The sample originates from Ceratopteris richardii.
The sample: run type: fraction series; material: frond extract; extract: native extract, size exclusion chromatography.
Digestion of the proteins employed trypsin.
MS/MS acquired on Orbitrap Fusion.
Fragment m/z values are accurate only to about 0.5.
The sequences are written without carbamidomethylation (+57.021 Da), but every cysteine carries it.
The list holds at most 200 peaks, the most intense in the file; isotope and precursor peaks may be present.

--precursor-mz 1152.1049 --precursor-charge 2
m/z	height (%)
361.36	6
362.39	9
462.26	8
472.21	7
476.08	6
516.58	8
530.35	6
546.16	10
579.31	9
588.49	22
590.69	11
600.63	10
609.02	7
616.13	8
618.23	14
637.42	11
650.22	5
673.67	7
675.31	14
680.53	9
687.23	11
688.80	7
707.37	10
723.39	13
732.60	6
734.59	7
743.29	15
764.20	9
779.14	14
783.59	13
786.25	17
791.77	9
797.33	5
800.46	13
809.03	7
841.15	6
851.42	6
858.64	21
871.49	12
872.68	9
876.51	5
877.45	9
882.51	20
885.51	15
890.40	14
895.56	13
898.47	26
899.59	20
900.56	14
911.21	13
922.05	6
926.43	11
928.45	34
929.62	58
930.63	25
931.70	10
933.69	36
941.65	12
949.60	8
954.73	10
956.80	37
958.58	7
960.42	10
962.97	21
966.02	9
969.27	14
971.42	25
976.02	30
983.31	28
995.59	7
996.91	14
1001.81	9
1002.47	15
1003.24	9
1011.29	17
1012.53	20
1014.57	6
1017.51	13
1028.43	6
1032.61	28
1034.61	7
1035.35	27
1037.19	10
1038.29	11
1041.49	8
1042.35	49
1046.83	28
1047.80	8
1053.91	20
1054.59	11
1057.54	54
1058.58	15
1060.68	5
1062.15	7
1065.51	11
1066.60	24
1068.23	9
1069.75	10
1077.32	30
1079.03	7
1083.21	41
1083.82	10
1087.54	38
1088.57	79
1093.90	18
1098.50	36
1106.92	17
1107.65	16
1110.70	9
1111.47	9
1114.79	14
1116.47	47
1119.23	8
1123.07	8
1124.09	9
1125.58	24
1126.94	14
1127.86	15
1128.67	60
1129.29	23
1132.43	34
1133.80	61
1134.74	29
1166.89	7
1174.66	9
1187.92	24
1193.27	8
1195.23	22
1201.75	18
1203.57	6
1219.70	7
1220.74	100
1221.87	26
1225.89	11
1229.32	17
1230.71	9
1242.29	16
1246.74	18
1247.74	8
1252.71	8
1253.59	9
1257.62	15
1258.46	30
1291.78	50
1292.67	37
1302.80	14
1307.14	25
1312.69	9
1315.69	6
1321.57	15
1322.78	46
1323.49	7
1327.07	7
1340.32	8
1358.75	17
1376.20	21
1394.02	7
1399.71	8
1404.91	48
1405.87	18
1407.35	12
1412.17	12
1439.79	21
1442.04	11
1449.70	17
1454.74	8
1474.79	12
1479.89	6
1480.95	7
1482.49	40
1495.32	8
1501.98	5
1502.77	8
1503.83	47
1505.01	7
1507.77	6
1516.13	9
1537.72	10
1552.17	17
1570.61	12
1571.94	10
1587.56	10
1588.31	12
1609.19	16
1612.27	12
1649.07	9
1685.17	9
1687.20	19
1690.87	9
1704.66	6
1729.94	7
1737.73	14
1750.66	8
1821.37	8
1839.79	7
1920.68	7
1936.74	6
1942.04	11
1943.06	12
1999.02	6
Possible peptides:
#1 IADWTNVVLAYEPVWAIGTGK, probability 90%
Formula: C109H163N25O30
Precursor mass error: -2.0 ppm
Share of listed intensity explained: 21%
Backbone bonds with an ion: 10 of 20
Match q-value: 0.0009
From protein: Cytosolic triosephosphate isomerase (KP509_34G073300, A0A8T2QML5)
Organism: Ceratopteris richardii
Order taken from the database: I1-V7, P13-V14, A16-I17, T19-K21
Ion assignments: y11+ 1220.74; y10+ 1057.54; y12+ 1291.78; y13+ 1404.91; y14+ 1503.83; y12+ isotope 1292.67; y9+ 928.45; y11+ isotope 1221.87; b10-NH3+ 1066.60; b9+ 1012.53; b8-NH3+ 882.51; b11+ 1246.74; y13+ isotope 1405.87; b12-NH3+ 1358.75; y10+ isotope 1058.58; b7+ 800.46; b17+ isotope 1943.06; a8+ 871.49; b10-H2O+ 1065.51; b17+ 1942.04; y6+ 546.16; b14+ 1571.94; y4+ 362.39; b11+ isotope 1247.74; b13-H2O+ 1454.74; b9-NH3+ 995.59; y14+ isotope 1505.01; a15+ 1729.94; y11-NH3+ 1203.57; b18+ 1999.02; y7+ 732.60